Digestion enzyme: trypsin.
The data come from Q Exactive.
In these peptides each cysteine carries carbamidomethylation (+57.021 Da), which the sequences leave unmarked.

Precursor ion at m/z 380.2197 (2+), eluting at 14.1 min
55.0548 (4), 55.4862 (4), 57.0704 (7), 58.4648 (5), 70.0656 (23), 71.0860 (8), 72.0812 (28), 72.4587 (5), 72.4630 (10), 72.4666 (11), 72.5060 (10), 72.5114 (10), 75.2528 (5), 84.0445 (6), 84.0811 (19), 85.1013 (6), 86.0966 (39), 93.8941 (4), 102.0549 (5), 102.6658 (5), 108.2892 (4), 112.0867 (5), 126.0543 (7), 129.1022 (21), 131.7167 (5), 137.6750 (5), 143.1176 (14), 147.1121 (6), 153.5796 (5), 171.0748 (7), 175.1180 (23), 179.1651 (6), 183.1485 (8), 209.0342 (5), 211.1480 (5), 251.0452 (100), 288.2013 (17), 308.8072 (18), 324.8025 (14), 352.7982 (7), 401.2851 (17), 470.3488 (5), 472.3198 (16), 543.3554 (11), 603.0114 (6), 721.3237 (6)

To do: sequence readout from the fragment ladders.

The precursor has m/z 380.2197 and charge 2+, which gives a neutral mass of 758.425 Da.

y ions in order from the C-terminus, measured from water plus a proton (19.018):
y1 175.1180: +156.1002 = R
y2 288.2013: +113.0833 = L/I
y3 401.2851: +113.0838 = L/I
y4 472.3198: +71.0347 = A
y5 543.3554: +71.0356 = A
What is left from the last y ion to MH+: 216.08 = perhaps D + T, or E + S (order unknown)

These singly charged ions give only part of the sequence: <216.08>AALLR. Mass does not tell L from I, so L stands for either.

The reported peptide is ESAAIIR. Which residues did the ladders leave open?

ES weighs 216.075, for the gap of 216.08.
The whole peptide comes to 758.429 Da, against 758.425 measured.

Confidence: 99%
Assigned peaks:
84.04,E-18 immonium
86.10,L/I immonium
102.05,a1
112.09,R-17 immonium
175.12,y1
288.20,y2
401.29,y3
472.32,y4
543.36,y5